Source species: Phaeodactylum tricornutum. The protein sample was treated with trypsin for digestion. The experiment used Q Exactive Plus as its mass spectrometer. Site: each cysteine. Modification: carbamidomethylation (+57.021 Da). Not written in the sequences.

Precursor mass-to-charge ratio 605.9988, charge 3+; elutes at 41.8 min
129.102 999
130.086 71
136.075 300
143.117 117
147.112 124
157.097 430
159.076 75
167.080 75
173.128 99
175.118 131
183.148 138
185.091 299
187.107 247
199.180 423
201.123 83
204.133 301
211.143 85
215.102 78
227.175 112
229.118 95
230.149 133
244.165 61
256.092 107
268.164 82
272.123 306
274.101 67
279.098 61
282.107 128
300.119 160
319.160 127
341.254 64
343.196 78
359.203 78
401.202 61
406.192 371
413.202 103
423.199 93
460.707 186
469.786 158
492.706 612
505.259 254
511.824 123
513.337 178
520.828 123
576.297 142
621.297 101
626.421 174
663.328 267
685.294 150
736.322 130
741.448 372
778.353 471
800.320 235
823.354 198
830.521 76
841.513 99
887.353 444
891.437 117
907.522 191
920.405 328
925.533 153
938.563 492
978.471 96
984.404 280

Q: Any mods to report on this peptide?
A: None.

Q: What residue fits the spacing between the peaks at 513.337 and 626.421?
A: Observed 113.084, residue mass 113.084, matched to leucine or isoleucine (L/I).

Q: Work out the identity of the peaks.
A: 147.112 is y(1), 204.133 is y(2), 319.160 is y(3), 406.192 is y(4), 505.259 is y(5), 576.297 is y(6), 663.328 is y(7), 778.353 is y(8), 891.437 is y(9), 978.471 is y(10), 341.254 is b(3), 513.337 is b(5), 626.421 is b(6), 741.448 is b(7), 925.533 is b(9), 129.102 is y(1)-H2O, 130.086 is y(1)-NH3, 187.107 is y(2)-NH3, 211.143 is b(2)-NH3, 907.522 is b(9)-H2O, 256.092 is internal DSA-H2O, 274.101 is internal DSA, 282.107 is internal DPS-H2O, 300.119 is internal DPS, 401.202 is internal TAID, 413.202 is internal IDPS

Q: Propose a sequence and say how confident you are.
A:
  KVLTAIDPSIDSAVSDGK	90%
Probable co-eluting peptide: LLPSDFDM(ox)TR, 2+, precursor 605.79. Ions: 175.118 is y(1), 227.175 is b(2), 423.199 is y(3), 685.294 is y(5), 800.320 is y(6), 887.353 is y(7), 984.404 is y(8)